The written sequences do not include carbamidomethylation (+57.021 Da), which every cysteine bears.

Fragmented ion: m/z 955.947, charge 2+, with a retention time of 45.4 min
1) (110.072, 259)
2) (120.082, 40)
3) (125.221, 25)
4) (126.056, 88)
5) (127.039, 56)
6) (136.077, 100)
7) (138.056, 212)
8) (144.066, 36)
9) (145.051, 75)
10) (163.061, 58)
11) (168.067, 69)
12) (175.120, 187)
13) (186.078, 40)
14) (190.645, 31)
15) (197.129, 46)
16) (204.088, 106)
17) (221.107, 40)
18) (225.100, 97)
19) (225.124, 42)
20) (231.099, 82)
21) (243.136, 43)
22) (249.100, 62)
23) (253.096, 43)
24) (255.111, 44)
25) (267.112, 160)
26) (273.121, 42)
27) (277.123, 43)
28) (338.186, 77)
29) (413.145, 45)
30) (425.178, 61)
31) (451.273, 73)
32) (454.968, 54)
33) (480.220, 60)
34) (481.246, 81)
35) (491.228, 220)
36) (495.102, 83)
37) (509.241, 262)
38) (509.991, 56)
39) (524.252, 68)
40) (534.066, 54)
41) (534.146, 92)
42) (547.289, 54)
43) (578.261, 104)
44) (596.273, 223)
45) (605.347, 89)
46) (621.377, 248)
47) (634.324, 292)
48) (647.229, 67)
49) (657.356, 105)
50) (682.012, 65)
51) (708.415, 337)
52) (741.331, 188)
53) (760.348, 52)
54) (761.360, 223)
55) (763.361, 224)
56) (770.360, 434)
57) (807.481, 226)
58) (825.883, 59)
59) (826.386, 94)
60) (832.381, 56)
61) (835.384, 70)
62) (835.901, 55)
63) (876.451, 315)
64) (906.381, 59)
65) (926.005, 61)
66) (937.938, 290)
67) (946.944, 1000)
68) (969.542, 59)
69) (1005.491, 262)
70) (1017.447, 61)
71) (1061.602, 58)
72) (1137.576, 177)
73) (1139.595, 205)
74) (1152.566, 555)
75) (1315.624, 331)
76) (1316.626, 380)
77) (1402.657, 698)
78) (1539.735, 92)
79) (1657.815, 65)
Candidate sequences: {"ELEHSYFELESSGLRD": "99%"}
Modifications: none; Monoisotopic mass: 1909.8694 Da; Matched intensity: 62%; Taxon: Homo sapiens; Precursor neutral mass: 1909.879 Da; Order not fixed by the main ion series: E1-L2, S12-D16
Annotation:
- immonium H, 110.07
- immonium F, 120.08
- immonium Y, 136.08
- int(HS), 225.10
- b2-H2O, 225.12
- b2, 243.14
- int(EH-H2O), 249.10
- int(EH), 267.11
- y2-NH3, 273.12
- int(FE), 277.12
- a4, 481.25
- b4-H2O, 491.23
- b4, 509.24
- y5, 547.29
- b5-H2O, 578.26
- b5, 596.27
- y6, 634.32
- b6-H2O, 741.33
- y13-H2O²⁺, 761.36
- y7, 763.36
- y13²⁺, 770.36
- y14-H2O²⁺, 825.88
- y14-NH3²⁺, 826.39
- y8, 876.45
- precursor-H2O²⁺, 946.94
- y9, 1005.49
- b8-H2O, 1017.45
- y10, 1152.57
- y11, 1315.62
- y11 isotope, 1316.63
- y12, 1402.66
- y13, 1539.74

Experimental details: Sample organism: Homo sapiens. MS2 fragmentation method: HCD.